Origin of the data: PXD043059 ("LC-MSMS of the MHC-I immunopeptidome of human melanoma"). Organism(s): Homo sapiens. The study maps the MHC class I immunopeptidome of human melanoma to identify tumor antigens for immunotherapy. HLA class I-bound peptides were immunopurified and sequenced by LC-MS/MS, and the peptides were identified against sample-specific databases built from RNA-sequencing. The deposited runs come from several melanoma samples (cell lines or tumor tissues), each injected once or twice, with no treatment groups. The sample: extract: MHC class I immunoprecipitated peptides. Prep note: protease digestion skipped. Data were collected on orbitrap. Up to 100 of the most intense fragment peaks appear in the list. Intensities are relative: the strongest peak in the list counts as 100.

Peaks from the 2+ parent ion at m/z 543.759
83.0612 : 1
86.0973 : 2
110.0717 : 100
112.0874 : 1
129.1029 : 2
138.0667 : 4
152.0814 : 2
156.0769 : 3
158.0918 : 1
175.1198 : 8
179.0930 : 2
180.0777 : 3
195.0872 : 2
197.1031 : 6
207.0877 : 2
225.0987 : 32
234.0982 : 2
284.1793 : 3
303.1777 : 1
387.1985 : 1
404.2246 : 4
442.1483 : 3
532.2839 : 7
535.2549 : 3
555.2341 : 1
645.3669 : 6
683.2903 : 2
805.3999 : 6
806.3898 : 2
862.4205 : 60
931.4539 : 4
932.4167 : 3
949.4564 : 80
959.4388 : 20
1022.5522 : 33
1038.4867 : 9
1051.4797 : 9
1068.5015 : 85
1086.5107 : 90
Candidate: HSGCAVNKDR
Confidence in the match: 99%
PTMs: none; Theoretical neutral mass: 1085.5036 Da; Matched intensity: 65%; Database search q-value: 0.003; Source protein: Mitochondrial inner membrane protease ATP23 homolog (ATP23, Q9Y6H3); Residues: 75-84; Species: Homo sapiens; Neutral mass: 1085.503 Da; Residues the ladder does not order: C4-V6, N7-D9
Interpreted peaks:
imm. H: 110.07
precursor+: 1086.51
y9+: 949.46
y8+: 862.42
b2+: 225.10
y1+: 175.12
y4+: 532.28
y7+: 805.40
a2+: 197.10
b2-H2O+: 207.09
imm. R-NH3: 112.09
b6+: 555.23
y1-NH3+: 158.09